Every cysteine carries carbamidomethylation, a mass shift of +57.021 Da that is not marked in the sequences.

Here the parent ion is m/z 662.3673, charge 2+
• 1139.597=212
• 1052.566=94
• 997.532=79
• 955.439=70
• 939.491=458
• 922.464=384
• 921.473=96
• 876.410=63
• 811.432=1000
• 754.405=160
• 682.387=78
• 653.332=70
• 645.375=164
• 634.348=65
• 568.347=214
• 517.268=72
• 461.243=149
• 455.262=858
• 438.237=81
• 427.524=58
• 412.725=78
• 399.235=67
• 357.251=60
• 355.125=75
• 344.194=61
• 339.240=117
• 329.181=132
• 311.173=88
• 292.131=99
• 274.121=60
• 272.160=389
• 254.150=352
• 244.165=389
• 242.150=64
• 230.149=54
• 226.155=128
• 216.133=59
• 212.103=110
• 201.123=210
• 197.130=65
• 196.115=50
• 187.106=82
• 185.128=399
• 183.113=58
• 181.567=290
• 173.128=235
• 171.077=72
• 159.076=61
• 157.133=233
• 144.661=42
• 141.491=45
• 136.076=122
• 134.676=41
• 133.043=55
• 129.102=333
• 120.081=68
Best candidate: LASLQGGELPNPK [confident, 99%]
Modifications: none; Chemical formula: C58H98N16O19; Monoisotopic mass: 1322.7194 Da; Mass error: +0.5 ppm; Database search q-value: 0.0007; Cleavage: one end was not made by the enzyme; Residues whose order the peaks leave open: L1-A2, G7-E8, P10-N11, P12-K13
Fragment assignments: 244.165: y2, 455.262: y4, 568.347: y5, 754.405: y7, 811.432: y8, 939.491: y9, 1052.566: y10, 1139.597: y11, 185.128: b2, 272.160: b3, 129.102: y1-H2O, 226.155: y2-H2O, 438.237: y4-NH3, 921.473: y9-H2O, 922.464: y9-NH3, 461.243: y9-H2O++, 254.150: b3-H2O, 157.133: a2, 159.076: int. AS, 173.128: int. SL-CO, 183.113: int. SL-H2O, 201.123: int. SL, 212.103: int. PN, 242.150: int. LQ, 311.173: int. SLQ-H2O, 329.181: int. SLQ

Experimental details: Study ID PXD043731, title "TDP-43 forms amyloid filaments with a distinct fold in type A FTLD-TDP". The specimen is from Homo sapiens. Proteins were proteolysed with chymotrypsin. Precursors were fragmented using HCD; instrument: Orbitrap Eclipse.